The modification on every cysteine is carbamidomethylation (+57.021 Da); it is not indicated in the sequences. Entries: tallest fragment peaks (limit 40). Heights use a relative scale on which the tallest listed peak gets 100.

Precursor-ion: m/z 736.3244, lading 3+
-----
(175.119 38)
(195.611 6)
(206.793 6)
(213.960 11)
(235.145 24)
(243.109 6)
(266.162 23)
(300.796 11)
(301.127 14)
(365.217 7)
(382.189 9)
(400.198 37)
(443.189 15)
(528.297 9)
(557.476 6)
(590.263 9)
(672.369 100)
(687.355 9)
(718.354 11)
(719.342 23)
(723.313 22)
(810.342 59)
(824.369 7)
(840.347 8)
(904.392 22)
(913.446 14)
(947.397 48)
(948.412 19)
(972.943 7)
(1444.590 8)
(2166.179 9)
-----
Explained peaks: 175.119 [y1]; 235.145 [a2]; 266.162 [internal HK]; 382.189 [b3-H2O]; 400.198 [b3]; 528.297 [b4]; 723.313 [y6]; 810.342 [y7]; 840.347 [y14 2+]; 904.392 [y15 2+]; 947.397 [y8]
Candidate: VYHKEENSCIHSSCTAER
ID confidence: probable
Chemical formula: C89H139N29O33S2
Calculated monoisotopic mass: 2205.9532 Da
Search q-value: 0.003
Protein: C3 and PZP-like, alpha-2-macroglobulin domain containing 8 (Mug6, A0A8I6AG69)
Stretches of unproven order: V1-H3, E5-I10, S13-E17

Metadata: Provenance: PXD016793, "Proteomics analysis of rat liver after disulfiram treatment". organism=Rattus norvegicus. Sample details: strain: Sprague-Dawley; material: liver; treatment: none (standard diet alone); dose: 0 mg/kg body weight; medium: standard diet; time: 12 weeks. Proteins were digested with trypsin. Mass spectrometer: Q Exactive. Fragmentation method: HCD.